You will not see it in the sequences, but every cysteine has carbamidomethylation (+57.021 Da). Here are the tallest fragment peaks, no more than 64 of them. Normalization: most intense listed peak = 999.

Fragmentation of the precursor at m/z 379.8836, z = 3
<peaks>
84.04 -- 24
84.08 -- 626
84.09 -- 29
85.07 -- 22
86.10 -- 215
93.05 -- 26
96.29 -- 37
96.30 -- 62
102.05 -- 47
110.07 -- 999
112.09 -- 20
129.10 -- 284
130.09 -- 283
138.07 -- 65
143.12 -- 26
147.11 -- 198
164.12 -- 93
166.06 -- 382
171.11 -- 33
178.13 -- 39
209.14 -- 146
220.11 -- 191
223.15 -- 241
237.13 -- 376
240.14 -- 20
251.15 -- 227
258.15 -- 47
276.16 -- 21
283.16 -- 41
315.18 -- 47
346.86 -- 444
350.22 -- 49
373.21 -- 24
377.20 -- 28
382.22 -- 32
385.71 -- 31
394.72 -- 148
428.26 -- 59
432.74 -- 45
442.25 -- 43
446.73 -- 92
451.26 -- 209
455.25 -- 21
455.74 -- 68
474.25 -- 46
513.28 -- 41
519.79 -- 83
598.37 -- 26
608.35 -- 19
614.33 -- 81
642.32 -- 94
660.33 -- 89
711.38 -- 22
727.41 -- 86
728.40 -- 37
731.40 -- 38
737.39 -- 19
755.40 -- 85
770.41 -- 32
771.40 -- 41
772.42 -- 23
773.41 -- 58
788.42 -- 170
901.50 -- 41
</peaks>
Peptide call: VHLGTRPTEK (secure)
Chemical formula: C49H84N16O15
Precursor error: -1.1 ppm
Share of listed intensity explained: 73%
Bond coverage: 8 of 9
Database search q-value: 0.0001
Protein: Tetracycline repressor protein (tetR, F2WK53)
Protein positions: 99-108
Taxon: Escherichia coli
Observed mass: 1136.629 Da
Fragment assignments: {"imm(H)": 110.07, "imm(K-NH3)": 84.08, "y9+++": 346.86, "b2": 237.13, "y1-H2O": 129.10, "y1-NH3": 130.09, "internal HL-CO": 223.15, "internal HL": 251.15, "imm(L/I)": 86.10, "y8++": 451.26, "y1": 147.11, "y7": 788.42, "y7++": 394.72, "a2": 209.14, "y9++": 519.79, "internal LGTR": 428.26, "b3": 350.22, "internal GTR": 315.18, "y2-H2O": 258.15, "imm(E)": 102.05, "y4": 474.25, "y8-H2O++": 442.25, "y8": 901.50, "y7-NH3": 771.40, "y6": 731.40, "internal LG": 171.11, "y7-H2O": 770.41, "y7-H2O++": 385.71, "y3": 377.20, "internal LG-CO": 143.12, "imm(E-H2O)": 84.04, "y2": 276.16, "imm(R-NH3)": 112.09}

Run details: Species: Escherichia coli. The sample was digested using trypsin. Instrument used: Q Exactive. Fragmentation used: HCD.